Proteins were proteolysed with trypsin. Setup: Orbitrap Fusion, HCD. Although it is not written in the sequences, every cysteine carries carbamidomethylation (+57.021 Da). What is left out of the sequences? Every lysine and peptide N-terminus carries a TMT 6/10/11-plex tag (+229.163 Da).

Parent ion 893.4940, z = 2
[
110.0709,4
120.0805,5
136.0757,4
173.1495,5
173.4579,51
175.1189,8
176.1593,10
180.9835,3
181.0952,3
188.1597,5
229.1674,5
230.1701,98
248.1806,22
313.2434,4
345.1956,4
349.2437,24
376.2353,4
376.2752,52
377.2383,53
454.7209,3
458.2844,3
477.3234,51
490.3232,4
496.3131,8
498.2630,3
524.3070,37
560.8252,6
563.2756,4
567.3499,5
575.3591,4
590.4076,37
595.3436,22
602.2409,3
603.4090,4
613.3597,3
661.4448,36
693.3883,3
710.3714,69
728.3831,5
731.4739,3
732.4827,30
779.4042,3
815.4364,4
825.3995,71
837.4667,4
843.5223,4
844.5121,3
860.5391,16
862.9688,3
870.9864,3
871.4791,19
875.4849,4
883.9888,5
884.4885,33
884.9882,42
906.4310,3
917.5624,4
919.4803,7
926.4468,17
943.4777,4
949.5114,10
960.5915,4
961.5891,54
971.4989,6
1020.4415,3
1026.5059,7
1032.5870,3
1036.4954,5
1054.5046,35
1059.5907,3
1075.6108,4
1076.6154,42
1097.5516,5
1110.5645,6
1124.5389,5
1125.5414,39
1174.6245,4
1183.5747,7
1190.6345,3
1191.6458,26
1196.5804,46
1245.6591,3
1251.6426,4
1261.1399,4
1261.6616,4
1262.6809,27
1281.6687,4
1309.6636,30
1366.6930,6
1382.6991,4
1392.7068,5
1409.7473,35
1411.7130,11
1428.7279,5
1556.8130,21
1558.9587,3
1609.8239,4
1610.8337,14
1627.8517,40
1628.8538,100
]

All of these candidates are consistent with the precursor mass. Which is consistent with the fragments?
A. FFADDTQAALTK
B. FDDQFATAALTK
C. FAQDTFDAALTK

The answer is A, FFADDTQAALTK. Matched b and y fragment ions: 21 for A, 11 for B and 11 for C.

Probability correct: 99%
Peak identities:
| m/z | ion |
|---|---|
| 230.17 | intact tag |
| 825.40 | b(5) |
| 710.37 | b(4) |
| 961.59 | y(7) |
| 377.24 | b(1) |
| 376.28 | y(1) |
| 477.32 | y(2) |
| 1196.58 | b(9) |
| 1076.62 | y(8) |
| 884.99 | p-17^2 |
| 1125.54 | b(8) |
| 590.41 | y(3) |
| 524.31 | b(2) |
| 661.44 | y(4) |
| 1409.75 | y(11) |
| 1054.50 | b(7) |
| 884.49 | p-18^2 |
| 732.48 | y(5) |
| 1309.66 | b(10) |
| 1262.68 | y(10) |
| 1191.65 | y(9) |
| 349.24 | a(1) |
| 595.34 | b(3) |
| 926.45 | b(6) |
| 860.54 | y(6) |
| 496.31 | a(2) |
| 1026.51 | a(7) |
| 1036.50 | b(7)-18 |
| 1392.71 | b(11)-18 |
| 120.08 | imm(F) |
| 1097.55 | a(8) |
| 567.35 | a(3) |
| 1174.62 | y(9)-17 |
| 1281.67 | a(10) |
| 1059.59 | y(8)-17 |
| 1245.66 | y(10)-17 |